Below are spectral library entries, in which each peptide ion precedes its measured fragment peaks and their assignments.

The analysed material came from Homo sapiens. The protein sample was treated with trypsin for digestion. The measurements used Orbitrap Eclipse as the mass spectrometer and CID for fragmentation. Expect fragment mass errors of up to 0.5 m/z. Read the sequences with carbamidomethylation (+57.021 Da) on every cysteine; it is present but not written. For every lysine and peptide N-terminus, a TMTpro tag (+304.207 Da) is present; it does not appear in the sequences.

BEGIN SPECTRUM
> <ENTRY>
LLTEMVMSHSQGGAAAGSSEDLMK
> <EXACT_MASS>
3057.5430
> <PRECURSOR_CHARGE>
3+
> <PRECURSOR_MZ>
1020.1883
Peak m/z|RelativeIntensity|Ion
451.27|6|y1
686.31|12|
687.28|6|
695.39|9|y3
810.28|9|y4 or b12(2+)
838.55|8|b13(2+)
860.34|6|
874.30|23|b14(2+)
909.68|17|b15(2+)
919.50|18|
945.18|17|b16(2+)
947.69|20|
968.73|10|y17(2+)
973.19|24|
982.82|11|
991.53|8|b6
1002.56|6|
1077.01|8|
1113.54|7|y7
1122.50|9|b7
1125.24|14|b20(2+)
1131.45|100|
1132.38|14|
1170.53|10|y8
1171.54|7|y8 M+1
1182.67|18|b21(2+)
1183.43|8|
1225.62|23|
1226.42|8|
1238.91|8|b22(2+)
1241.59|11|y9
1257.51|6|
1263.30|37|
1264.57|7|y22(2+)
1297.16|6|
1304.78|9|b23(2+)
1312.65|8|y10
1450.94|7|
1451.87|11|
1452.77|12|
END SPECTRUM
Certainty: high, 99%